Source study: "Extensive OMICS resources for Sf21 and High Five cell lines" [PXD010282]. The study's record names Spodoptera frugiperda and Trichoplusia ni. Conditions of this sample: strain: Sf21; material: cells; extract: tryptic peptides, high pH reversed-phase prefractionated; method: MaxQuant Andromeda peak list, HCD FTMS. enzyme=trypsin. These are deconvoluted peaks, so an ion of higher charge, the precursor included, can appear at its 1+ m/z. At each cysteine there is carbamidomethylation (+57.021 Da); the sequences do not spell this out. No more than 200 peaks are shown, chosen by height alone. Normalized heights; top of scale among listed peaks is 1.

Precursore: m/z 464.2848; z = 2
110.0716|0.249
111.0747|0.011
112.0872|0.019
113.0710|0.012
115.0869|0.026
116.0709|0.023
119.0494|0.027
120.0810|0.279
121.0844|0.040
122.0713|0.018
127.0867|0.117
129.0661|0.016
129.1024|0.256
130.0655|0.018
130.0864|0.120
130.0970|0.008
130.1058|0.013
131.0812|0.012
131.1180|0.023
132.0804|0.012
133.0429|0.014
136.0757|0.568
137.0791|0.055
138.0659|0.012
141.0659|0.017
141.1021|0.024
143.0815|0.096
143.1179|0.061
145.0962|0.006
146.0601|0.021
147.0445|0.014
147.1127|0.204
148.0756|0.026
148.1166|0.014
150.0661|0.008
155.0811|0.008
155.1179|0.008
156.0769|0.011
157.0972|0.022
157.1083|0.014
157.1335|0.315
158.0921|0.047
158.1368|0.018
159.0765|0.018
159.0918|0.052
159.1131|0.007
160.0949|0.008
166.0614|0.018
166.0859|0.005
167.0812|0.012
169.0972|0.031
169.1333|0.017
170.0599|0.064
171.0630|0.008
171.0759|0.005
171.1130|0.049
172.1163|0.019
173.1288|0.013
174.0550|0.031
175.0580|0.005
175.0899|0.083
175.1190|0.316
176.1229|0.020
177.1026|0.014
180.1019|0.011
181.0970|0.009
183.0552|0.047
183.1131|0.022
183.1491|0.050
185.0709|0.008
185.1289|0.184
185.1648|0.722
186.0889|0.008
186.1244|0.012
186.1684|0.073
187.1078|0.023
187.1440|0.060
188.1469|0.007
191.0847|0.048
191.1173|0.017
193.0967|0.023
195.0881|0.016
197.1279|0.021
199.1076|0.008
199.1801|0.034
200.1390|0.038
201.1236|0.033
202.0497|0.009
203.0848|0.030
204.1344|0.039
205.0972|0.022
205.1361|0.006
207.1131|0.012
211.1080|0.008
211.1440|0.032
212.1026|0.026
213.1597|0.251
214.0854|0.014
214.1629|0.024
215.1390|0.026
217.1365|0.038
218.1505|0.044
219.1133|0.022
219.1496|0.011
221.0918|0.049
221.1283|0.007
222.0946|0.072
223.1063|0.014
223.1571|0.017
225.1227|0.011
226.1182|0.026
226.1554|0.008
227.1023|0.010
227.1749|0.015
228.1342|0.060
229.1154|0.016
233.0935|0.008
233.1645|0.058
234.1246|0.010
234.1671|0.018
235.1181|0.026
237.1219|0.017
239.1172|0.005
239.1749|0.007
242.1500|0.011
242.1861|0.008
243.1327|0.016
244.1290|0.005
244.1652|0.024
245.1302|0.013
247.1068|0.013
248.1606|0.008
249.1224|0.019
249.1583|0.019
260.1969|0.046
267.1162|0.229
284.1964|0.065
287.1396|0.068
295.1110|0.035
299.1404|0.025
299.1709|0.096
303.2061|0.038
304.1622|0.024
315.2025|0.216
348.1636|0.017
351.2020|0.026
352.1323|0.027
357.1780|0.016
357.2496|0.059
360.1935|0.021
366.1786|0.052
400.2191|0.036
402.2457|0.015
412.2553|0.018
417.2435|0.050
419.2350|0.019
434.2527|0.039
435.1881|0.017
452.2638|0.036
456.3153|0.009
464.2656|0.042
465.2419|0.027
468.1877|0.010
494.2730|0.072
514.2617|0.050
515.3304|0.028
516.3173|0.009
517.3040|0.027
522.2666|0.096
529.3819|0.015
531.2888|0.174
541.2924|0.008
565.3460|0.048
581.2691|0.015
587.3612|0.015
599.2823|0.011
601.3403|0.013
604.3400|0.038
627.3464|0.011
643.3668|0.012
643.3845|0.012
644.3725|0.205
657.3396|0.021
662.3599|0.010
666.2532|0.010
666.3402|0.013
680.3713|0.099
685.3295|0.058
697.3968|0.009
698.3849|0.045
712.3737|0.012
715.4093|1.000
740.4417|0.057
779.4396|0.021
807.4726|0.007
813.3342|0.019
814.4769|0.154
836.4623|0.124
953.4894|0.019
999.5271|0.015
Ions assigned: 715.4093 is y6 | 185.1648 is a2 | 175.1190 is y1 | 213.1597 is b2 | 644.3725 is y5 | 531.2888 is y4 | 814.4769 is y7 | 299.1709 is ALN internal | 186.1684 is a2+i | 284.1964 is b3 | 514.2617 is y4-NH3 | 417.2435 is y3 | 158.0921 is y1-NH3 | 698.3849 is y6-NH3 | 400.2191 is y3-NH3 | 214.1629 is b2+i | 304.1622 is y2 | 176.1229 is y1+i | 112.0872 is immonium R-NH3 | 412.2553 is ALNL internal | 357.1780 is NLE internal | 157.1083 is y1-H2O | 627.3464 is y5-NH3 | 697.3968 is y6-H2O
Top hit: LVALNLER
Confidence: high, 99%
Other candidates: none close
Chemical formula: C41H74N12O12
Precursor mass error: +0.1 ppm
Cleavages seen: 7 of 7
Precursor neutral mass: 926.555 Da